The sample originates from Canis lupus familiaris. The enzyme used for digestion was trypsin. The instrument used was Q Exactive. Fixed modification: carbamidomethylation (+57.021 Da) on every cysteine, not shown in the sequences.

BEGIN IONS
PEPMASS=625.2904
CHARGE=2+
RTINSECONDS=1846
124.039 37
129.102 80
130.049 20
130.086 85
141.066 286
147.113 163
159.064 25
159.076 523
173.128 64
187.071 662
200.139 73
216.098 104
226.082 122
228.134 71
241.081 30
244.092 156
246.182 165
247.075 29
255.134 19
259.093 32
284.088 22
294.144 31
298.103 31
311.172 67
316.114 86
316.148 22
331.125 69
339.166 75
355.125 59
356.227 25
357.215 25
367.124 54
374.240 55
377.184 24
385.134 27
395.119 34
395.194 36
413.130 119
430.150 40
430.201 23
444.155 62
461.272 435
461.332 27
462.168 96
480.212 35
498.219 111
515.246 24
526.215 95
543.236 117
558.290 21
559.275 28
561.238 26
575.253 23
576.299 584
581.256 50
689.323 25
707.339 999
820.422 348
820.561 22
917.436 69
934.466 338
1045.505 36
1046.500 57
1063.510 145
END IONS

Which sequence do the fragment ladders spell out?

The precursor at m/z 625.2904 with charge 2+ has a neutral mass of 1248.566 Da.

Starting from water plus a proton (19.018), the y series reads from the C-terminus:
y1 147.113: +128.095 = K
y2 246.182: +99.069 = V
y3 374.240: +128.058 = Q
y4 461.272: +87.032 = S
y5 576.299: +115.027 = D
y6 707.339: +131.040 = M
y7 820.422: +113.083 = L/I
y8 934.466: +114.044 = N
y9 1063.510: +129.044 = E
Between the last y ion and the whole peptide (MH+): 186.06 = a gap consistent with W, or A + D, or E + G

For the b series, read from the N-terminus and start from a proton (1.007):
b? 187.071: +186.064 = a gap consistent with W, or A + D, or E + G
b? 316.114: +129.043 = E
b? 543.236: +227.122 = a gap consistent with A + R, or L/I + N, or Q + V

Reading, N- to C-terminus: <gap 186.064>ENLMDSQVK (unresolved stretches are given as masses). Leu and Ile weigh the same, so both are written L.

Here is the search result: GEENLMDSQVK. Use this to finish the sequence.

186.064 Da is GE, whose residues add up to 186.064.
Peptide mass: 1248.566 Da (calculated).

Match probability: 0.99
What each peak is:
129.10,y1-H2O
130.09,y1-NH3
147.11,y1
159.08,a2
187.07,b2
200.14,internal-NL-CO
216.10,internal-SQ
226.08,internal-EN-H2O
228.13,internal-NL
241.08,internal-EE-H2O
244.09,internal-EN
246.18,y2
247.08,internal-MD
259.09,internal-EE
298.10,b3-H2O
316.11,b3
331.13,internal-DSQ
356.23,y3-H2O
357.22,y3-NH3
374.24,y3
413.13,b4-NH3
461.27,y4
462.17,internal-MDSQ
515.25,a5
526.22,b5-NH3
543.24,b5
558.29,y5-H2O
559.28,y5-NH3
576.30,y5
689.32,y6-H2O
707.34,y6
820.42,y7
917.44,y8-NH3
934.47,y8
1045.51,y9-H2O
1063.51,y9